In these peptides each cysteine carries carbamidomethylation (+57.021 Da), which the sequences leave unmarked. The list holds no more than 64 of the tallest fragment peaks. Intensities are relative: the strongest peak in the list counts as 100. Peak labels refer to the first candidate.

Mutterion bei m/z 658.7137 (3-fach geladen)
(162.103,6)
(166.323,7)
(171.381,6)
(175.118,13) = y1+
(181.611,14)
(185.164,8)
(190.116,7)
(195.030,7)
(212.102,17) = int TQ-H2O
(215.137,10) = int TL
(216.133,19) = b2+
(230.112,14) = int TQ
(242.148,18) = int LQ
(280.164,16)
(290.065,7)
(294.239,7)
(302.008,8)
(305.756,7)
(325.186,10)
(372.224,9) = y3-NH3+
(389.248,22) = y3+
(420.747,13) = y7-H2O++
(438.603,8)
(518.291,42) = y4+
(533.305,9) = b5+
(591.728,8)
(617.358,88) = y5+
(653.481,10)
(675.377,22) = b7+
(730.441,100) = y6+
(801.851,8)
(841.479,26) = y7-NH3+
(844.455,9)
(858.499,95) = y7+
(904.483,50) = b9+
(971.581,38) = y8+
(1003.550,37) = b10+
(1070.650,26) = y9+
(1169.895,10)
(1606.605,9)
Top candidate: SKFGLAATQVLQLVETLR - firm
Chemical formula: C89H152N24O26
Theoretical neutral mass: 1973.1310 Da
Intensity explained: 80%
Backbone bonds with an ion: 11 of 17
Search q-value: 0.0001
Observed mass: 1973.119 Da

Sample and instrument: Digestion protease: trypsin. Instrument: Orbitrap Fusion Lumos (fragmentation by HCD).